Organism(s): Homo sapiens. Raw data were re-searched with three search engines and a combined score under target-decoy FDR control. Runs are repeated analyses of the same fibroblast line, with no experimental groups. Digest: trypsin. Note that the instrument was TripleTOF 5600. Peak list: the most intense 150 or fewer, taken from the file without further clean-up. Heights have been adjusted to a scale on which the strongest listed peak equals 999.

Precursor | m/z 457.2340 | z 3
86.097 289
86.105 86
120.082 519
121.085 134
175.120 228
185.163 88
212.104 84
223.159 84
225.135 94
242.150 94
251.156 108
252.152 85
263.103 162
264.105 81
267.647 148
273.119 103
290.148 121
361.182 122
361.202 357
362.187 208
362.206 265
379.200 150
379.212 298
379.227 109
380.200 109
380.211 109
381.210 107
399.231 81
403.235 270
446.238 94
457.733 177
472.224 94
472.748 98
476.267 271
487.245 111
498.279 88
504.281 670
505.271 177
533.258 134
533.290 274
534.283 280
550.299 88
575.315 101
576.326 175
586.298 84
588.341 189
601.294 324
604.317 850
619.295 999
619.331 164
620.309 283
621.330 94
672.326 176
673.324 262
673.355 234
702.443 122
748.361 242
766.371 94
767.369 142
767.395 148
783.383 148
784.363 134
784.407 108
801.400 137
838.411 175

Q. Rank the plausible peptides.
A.
1) HIQPGAFDTLDR, high, 99%

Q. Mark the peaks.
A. 86.097 imm(L/I) | 120.082 imm(F) | 121.085 imm(F) 13C | 175.120 y1 | 223.159 a2 | 242.150 internal IQ | 251.156 b2 | 263.103 internal FD | 273.119 y2-NH3 | 290.148 y2 | 361.202 b3-H2O | 362.187 b3-NH3 | 379.212 b3 | 380.211 b3 13C | 403.235 y3 | 476.267 b4 | 487.245 y4-NH3 | 504.281 y4 | 533.290 b5 | 576.326 a6 | 586.298 b6-H2O | 601.294 y5-H2O | 604.317 b6 | 619.295 y5 | 748.361 y6-H2O | 766.371 y6